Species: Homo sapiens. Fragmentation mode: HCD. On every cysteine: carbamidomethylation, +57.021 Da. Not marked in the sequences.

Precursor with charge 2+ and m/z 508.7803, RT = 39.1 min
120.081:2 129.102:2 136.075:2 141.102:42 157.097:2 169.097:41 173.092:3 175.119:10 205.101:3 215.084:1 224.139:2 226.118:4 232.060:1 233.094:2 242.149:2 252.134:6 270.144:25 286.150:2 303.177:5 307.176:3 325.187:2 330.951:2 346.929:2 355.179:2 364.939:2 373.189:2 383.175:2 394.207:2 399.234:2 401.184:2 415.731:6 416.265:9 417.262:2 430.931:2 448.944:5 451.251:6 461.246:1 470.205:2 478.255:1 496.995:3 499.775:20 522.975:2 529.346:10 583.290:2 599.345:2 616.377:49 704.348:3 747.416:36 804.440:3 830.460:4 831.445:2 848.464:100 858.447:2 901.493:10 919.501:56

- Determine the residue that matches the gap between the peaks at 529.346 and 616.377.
  Gap of 87.031 observed, consistent with residue mass 87.032 for serine (S).

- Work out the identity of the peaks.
  y1 at 175.119, y2 at 303.177, y3 at 416.265, y4 at 529.346, y5 at 616.377, y6 at 747.416, y7 at 848.464, y8 at 919.501, b2 at 169.097, b3 at 270.144, b4 at 401.184, y2-NH3 at 286.150, y3-NH3 at 399.234, y5-NH3 at 599.345, y7-H2O at 830.460, y7-NH3 at 831.445, y7-H2O++ at 415.731, y8-H2O at 901.493, y8-H2O++ at 451.251, b3-H2O at 252.134, b4-H2O at 383.175, b5-H2O at 470.205, b6-H2O at 583.290, a2 at 141.102, a3 at 242.149, a4 at 373.189, prec-H2O++ at 499.775, internal AT at 173.092, internal TM-CO at 205.101, internal TM-H2O at 215.084, internal TM at 233.094

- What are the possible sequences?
  PATMSLLQR, high

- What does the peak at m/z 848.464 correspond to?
  The peak at m/z 848.464 is assigned to y7, which represents the last 7 residues (TMSLLQR), charge 1+.